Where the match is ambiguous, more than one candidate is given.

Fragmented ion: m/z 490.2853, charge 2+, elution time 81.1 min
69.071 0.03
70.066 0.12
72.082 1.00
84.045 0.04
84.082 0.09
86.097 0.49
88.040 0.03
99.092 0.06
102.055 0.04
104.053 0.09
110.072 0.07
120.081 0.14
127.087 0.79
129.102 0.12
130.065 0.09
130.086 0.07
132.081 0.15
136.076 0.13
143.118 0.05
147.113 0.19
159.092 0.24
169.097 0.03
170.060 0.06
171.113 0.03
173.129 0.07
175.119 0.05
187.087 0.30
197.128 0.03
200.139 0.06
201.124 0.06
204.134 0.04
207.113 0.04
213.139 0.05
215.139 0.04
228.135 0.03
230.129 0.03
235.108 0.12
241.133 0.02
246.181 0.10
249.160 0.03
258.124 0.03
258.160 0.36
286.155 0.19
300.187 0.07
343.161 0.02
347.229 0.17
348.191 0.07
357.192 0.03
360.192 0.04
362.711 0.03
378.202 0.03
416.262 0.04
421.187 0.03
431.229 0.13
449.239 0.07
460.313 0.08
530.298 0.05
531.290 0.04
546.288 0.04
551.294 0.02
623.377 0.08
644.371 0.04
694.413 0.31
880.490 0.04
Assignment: VWAYLTVK
Reliability: secure
Other candidates: none
Calculated monoisotopic mass: 978.5539 Da
Bonds covered: 7 of 7
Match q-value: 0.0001
From protein: Inter-alpha-trypsin inhibitor heavy chain 3b, tandem duplicate 1 (LOC127372346, A0A8P4KPX1)
Protein positions: 528-535
Observed mass: 978.556 Da
Identified fragments:
- imm(V), 72.082
- imm(L/I), 86.097
- a2, 258.160
- y6, 694.413
- imm(W), 159.092
- b2, 286.155
- y1, 147.113
- y3, 347.229
- imm(Y), 136.076
- internal-AY, 235.108
- y1-H2O, 129.102
- y2, 246.181
- imm(K-NH3), 84.082
- y5, 623.377
- y4, 460.313
- internal-AYL, 348.191
- internal-AYLT, 449.239
- internal-TV-CO, 173.129
- y1-NH3, 130.086
- internal-TV, 201.124
- internal-AY-CO, 207.113
- internal-YLT-H2O, 360.192
- y7, 880.490
- internal-LT, 215.139
- internal-WAY, 421.187
- internal-WA, 258.124
- b3, 357.192
- internal-YLT, 378.202
- internal-LT-H2O, 197.128
- internal-WA-CO, 230.129

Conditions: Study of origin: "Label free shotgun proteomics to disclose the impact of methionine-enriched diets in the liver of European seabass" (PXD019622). Organism(s): Dicentrarchus labrax. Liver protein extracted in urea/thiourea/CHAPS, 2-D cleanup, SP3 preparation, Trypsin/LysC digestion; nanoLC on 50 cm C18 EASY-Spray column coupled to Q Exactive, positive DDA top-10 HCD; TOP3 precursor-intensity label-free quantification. Sample details: material: liver; time: 85 days of feeding. Proteins were subjected to digestion with trypsin. Source instrument: Q Exactive.